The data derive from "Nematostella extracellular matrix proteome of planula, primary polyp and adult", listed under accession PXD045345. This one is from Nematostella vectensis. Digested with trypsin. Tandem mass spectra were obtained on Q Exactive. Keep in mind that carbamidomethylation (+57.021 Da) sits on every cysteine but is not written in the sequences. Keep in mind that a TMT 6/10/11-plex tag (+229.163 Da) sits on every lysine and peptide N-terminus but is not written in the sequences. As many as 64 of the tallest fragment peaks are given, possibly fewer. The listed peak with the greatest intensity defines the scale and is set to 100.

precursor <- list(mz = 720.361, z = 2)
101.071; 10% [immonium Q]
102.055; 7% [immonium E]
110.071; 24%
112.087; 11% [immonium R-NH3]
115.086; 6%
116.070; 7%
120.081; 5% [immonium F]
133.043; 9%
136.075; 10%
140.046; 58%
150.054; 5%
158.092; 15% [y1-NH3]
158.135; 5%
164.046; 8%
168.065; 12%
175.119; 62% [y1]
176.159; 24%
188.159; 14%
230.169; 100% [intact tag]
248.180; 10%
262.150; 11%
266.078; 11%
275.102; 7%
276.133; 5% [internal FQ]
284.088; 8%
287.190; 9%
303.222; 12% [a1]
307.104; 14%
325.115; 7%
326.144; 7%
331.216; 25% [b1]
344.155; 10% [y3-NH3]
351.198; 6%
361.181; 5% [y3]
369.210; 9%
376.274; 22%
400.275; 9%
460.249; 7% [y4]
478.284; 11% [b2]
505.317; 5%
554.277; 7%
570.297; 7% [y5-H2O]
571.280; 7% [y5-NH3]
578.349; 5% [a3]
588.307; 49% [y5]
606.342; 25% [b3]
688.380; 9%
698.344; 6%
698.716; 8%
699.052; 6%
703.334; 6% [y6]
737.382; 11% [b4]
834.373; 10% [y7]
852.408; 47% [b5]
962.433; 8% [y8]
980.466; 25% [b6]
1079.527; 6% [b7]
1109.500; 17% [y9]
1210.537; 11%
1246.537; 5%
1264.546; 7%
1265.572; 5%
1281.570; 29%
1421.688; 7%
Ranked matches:
#1 TFQMDQVGER, 0.99
PTMs: only the fixed ones
Molecular formula: C58[13C]4H99N16[15N]O20S
Stretches of unproven order: G8-E9